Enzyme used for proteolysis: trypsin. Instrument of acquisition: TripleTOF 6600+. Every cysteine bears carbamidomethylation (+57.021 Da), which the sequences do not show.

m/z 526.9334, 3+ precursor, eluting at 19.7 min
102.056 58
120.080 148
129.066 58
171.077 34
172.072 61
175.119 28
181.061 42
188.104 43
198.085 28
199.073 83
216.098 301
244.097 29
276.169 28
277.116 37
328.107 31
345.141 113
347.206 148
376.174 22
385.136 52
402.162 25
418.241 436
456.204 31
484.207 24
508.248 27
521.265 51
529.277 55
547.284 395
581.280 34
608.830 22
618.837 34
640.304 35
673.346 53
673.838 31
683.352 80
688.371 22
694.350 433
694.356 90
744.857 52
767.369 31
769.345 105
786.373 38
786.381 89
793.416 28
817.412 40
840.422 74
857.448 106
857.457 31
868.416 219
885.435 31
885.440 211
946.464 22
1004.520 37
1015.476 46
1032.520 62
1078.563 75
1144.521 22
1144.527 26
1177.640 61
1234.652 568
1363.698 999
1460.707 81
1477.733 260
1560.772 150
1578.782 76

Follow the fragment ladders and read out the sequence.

The precursor ion (m/z 526.9334, charge 3+) has a neutral mass of 1577.778 Da.

Starting from water plus a proton (19.018), the y series reads from the C-terminus:
y1 175.119: +156.101 = R
y2 276.169: +101.050 = T
y3 347.206: +71.037 = A
y4 418.241: +71.035 = A
y5 547.284: +129.043 = E
y6 694.350: +147.066 = F
y7 793.416: +99.066 = V
y9 1078.563: +285.147 = possibly E + R, or V + W
y10 1177.640: +99.077 = V
y11 1234.652: +57.012 = G
y12 1363.698: +129.046 = E
y13 1477.733: +114.035 = N
Gap between the last y ion and the whole peptide (MH+): 101.05 = T

b series, reading in from the N-terminus, initial value a proton (1.007):
b2 216.098: +215.091 = possibly N + T, or Q + S
b3 345.141: +129.043 = E
b4 402.162: +57.021 = G
b? 786.373: +384.211 = an unassigned stretch
b? 885.440: +99.067 = V
b? 1032.520: +147.080 = F

The steps fix TNEGV<gap 285.147>VFEAATR, where a mass stands for residues that they leave open.

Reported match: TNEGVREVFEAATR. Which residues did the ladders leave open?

RE weighs 285.144, for the gap of 285.147.
Total: 1577.780 Da calculated, 1577.778 Da from the precursor.

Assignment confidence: 99%
Fragment matches:
175.12,y1
276.17,y2
347.21,y3
418.24,y4
547.28,y5
694.35,y6
793.42,y7
1078.56,y9
1177.64,y10
1234.65,y11
1363.70,y12
1477.73,y13
216.10,b2
345.14,b3
402.16,b4
786.37,b7
885.44,b8
1032.52,b9
581.28,b10++
529.28,y5-H2O
608.83,y11-H2O++
673.35,y12-H2O++
673.84,y12-NH3++
1460.71,y13-NH3
198.09,b2-H2O
199.07,b2-NH3
385.14,b4-NH3
484.21,b5-NH3
640.30,b6-NH3
769.35,b7-NH3
868.42,b8-NH3
1015.48,b9-NH3
508.25,b9-NH3++
1144.53,b10-NH3
188.10,a2
857.45,a8
1004.52,a9
521.27,precursor-NH3+++
1578.78,precursor
102.06,immonium E
120.08,immonium F